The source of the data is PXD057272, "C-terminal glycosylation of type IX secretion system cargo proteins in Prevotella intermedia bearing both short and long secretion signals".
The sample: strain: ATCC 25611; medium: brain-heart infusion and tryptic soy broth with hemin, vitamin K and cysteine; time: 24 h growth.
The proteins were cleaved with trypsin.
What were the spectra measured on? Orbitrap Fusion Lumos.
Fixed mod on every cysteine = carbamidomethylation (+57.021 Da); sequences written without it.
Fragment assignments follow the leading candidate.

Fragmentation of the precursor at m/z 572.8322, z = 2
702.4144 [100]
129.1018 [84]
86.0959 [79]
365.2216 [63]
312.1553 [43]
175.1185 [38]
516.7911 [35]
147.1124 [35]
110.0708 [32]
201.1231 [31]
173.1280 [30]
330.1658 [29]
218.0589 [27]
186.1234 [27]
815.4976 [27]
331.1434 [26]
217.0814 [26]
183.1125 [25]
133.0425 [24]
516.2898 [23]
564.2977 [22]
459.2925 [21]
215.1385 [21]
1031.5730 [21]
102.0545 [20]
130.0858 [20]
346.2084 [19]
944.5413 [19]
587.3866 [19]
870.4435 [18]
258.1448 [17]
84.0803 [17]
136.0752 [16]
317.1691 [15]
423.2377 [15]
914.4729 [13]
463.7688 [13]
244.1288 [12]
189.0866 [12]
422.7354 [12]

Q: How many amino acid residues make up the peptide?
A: Peptide length = 10 residues.

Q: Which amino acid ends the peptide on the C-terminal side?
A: K, that is, lysine.

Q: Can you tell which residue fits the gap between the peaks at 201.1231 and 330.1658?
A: The separation is 129.0427, consistent with glutamate (E) at residue mass 129.0426.

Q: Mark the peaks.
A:
147.1124,y1
346.2084,y3
459.2925,y4
587.3866,y5
702.4144,y6
815.4976,y7
944.5413,y8
1031.5730,y9
516.2898,y9++
201.1231,b2
330.1658,b3
129.1018,y1-H2O
130.0858,y1-NH3
258.1448,y2-NH3
463.7688,y8-H2O++
183.1125,b2-H2O
312.1553,b3-H2O
173.1280,a2
189.0866,internal SE-CO
217.0814,internal SE
244.1288,internal DK
84.0803,immonium K-NH3
86.0959,immonium L/I
102.0545,immonium E

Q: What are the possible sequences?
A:
* LSEIDKIAQK (0.99)

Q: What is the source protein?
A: NigD-like protein (CTM50_07510, A0A2D3NBV4), residues 234 to 243 (shared; other genes: 3).